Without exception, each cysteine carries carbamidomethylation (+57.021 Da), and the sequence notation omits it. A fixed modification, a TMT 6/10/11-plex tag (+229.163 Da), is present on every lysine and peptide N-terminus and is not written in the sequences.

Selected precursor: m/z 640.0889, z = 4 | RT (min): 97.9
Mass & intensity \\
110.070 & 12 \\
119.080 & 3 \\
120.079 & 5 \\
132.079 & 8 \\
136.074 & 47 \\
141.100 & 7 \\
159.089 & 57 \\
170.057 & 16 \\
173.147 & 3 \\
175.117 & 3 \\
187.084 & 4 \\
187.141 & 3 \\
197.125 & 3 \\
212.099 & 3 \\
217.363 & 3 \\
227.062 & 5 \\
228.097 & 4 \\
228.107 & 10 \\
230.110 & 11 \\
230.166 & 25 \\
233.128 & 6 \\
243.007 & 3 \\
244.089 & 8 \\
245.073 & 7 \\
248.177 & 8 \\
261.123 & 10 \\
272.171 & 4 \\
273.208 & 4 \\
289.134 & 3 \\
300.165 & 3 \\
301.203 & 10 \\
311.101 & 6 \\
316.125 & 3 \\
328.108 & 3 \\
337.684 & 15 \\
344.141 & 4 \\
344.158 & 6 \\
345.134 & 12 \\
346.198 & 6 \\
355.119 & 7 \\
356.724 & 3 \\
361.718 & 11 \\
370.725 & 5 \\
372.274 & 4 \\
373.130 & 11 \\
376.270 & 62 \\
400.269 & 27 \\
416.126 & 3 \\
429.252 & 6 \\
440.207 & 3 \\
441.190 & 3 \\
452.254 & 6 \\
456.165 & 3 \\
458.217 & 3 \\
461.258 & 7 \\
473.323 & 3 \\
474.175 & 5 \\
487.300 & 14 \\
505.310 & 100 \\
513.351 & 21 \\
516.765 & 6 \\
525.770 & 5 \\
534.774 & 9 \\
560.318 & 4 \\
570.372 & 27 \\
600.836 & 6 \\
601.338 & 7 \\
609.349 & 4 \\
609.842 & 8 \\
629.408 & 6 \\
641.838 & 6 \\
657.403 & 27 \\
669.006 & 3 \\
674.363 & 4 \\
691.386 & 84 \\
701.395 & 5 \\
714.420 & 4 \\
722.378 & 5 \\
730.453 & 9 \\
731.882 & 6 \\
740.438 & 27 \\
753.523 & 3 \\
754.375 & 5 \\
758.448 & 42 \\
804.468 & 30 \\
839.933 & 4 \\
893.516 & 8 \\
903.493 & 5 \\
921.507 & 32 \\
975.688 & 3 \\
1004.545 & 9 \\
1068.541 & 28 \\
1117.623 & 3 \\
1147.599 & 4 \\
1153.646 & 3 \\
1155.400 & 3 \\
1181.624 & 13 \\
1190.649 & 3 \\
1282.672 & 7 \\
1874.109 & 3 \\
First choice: AVIGSTYM[+15.9949]LTQDEVLWEK
Est. probability: 99%
Alternatives: none
Modifications: oxidation on M8
Chemical formula: C110[13C]8H187N23[15N]2O35S
Monoisotopic mass: 2556.3551 Da
Share of listed intensity explained: 77%
Backbone bonds with an ion: 15 of 17
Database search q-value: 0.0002
From protein: Major vault protein (Mvp, Q9EQK5)
Protein positions: 400-417
Protein's organism: Mus musculus
Stretches of unproven order: D12-V14
What each peak is: y1 at 376.270; y2 at 505.310; y3 at 691.386; y3²⁺ at 346.198; y4 at 804.468; y7 at 1147.599; b1 at 301.203; b2 at 400.269; b3 at 513.351; b4 at 570.372; b5 at 657.403; b6 at 758.448; b7 at 921.507; b8 at 1068.541; b9 at 1181.624; b10 at 1282.672; y2-H2O at 487.300; y3-NH3 at 674.363; y3-NH3²⁺ at 337.684; b6-H2O at 740.438; b7-H2O at 903.493; b8-CH4SO at 1004.545; b9-CH4SO at 1117.623; a1 at 273.208; a2 at 372.274; a5 at 629.408; a6 at 730.453; a7 at 893.516; int. TQ-H2O at 212.099; int. DE-H2O at 227.062; int. TQ at 230.110; int. M[+15.9949]L-CO at 233.128; int. QD at 244.089; int. DE at 245.073; int. M[+15.9949]L at 261.123; int. LW-CO at 272.171; int. LW at 300.165; int. YM[+15.9949] at 311.101; int. WE at 316.125; int. DEV at 344.141; int. TQD at 345.134; int. QDE-H2O at 355.119; int. QDE at 373.130; int. LTQD at 458.217; int. TQDE at 474.175; Y immonium at 136.074; W immonium at 159.089; tag ion at 230.166

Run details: The material is from Mus musculus. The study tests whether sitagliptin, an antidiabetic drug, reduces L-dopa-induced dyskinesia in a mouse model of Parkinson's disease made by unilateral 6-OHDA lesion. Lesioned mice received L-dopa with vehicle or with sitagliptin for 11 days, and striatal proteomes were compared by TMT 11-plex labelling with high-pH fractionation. The sample: run type: fraction series; material: striatum; mixed conditions: vehicle + L-dopa and sitagliptin + L-dopa; fraction: fraction 03. The protease used was trypsin. Instrument = Orbitrap Exploris 240; fragmentation = HCD.